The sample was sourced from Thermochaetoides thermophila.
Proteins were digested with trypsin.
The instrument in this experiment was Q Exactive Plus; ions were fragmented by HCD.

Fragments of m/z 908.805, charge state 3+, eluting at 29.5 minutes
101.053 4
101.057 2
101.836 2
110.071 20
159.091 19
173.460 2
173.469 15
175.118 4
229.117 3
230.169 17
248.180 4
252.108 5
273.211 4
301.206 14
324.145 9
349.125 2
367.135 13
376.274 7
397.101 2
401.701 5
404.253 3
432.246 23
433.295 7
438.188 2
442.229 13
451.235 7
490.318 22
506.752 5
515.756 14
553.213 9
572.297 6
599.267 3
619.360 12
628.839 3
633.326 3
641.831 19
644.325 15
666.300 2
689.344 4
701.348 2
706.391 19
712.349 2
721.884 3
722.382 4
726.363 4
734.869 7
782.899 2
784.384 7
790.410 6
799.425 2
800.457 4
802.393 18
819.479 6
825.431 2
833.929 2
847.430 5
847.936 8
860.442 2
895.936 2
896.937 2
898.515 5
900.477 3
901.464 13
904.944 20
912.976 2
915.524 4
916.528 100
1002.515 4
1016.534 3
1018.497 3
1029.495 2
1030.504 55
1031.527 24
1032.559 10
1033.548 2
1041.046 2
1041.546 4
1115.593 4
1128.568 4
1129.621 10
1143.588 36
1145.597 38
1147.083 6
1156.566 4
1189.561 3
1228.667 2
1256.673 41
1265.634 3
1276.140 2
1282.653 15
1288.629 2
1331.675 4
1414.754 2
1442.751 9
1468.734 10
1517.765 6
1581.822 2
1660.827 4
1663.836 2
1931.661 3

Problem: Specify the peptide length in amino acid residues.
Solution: Residues: 21.

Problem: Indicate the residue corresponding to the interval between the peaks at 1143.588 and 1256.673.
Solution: The observed gap, 113.085, agrees with the residue mass of leucine or isoleucine (L/I), 113.084.

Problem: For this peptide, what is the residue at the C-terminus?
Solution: Lysine [K].

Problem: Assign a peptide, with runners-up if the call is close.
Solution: [TMT6plex]-AMPDGTVEIIWHNDPLSEGGK[TMT6plex]
Probability: 99%

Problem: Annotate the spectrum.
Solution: {"110.071": "imm H", "159.091": "imm W", "229.117": "internal VE", "230.169": "tag ion", "252.108": "internal HN", "273.211": "a1+", "301.206": "b1+", "324.145": "internal WH", "367.135": "internal HND", "376.274": "y1+", "404.253": "a2+", "432.246": "b2+", "433.295": "y2+", "438.188": "internal WHN", "490.318": "y3+", "553.213": "internal WHND", "599.267": "internal PDGTVE", "619.360": "y4+", "641.831": "y10++", "644.325": "b4+", "701.348": "b5+", "706.391": "y5+", "726.363": "y11-NH3++", "734.869": "y11++", "782.899": "y12-NH3++", "784.384": "b6-H2O+", "790.410": "b12++", "802.393": "b6+", "819.479": "y6+", "847.430": "b13++", "847.936": "b13++ isotope", "895.936": "b14-H2O++", "898.515": "y7-H2O+", "901.464": "b7+", "904.944": "b14++", "916.528": "y7+", "1002.515": "a8+", "1030.504": "b8+", "1041.046": "y17++", "1041.546": "y17++ isotope", "1115.593": "a9+", "1128.568": "y9-NH3+", "1143.588": "b9+", "1145.597": "y9+", "1147.083": "y19++", "1256.673": "b10+", "1265.634": "y10-NH3+", "1282.653": "y10+", "1414.754": "a11+", "1442.751": "b11+", "1468.734": "y11+", "1581.822": "y12+"}